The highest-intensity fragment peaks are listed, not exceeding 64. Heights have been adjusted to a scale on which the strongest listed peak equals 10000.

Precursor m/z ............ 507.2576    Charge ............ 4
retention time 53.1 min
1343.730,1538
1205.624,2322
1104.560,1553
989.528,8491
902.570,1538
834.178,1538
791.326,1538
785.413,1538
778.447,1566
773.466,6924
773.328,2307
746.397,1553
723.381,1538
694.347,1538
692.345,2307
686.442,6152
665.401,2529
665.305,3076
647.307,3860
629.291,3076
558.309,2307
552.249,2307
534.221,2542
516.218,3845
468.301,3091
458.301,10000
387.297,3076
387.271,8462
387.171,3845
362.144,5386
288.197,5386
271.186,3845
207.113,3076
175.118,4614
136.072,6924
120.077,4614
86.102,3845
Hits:
  EYSATLVGTDSESDLAVIR	0.90
Monoisotopic mass: 2024.9902 Da
Explained intensity: 39%
Bond coverage: 8 of 18
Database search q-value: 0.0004
Precursor neutral mass: 2025.001 Da
Order taken from the database: E1-L6, V7-G8, S11-E12, S13-L15, V17-I18
Marked peaks: y(1) 175.12, y(3) 387.27, y(4) 458.30, y(7) 773.47, y(9) 989.53, y(10) 1104.56, y(11) 1205.62, b(6) 665.31, b(5)-H2O 534.22, b(6)-H2O 647.31

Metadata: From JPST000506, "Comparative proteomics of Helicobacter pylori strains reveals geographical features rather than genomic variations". Recorded for this sample: organism: Helicobacter pylori. Protein cleavage by trypsin.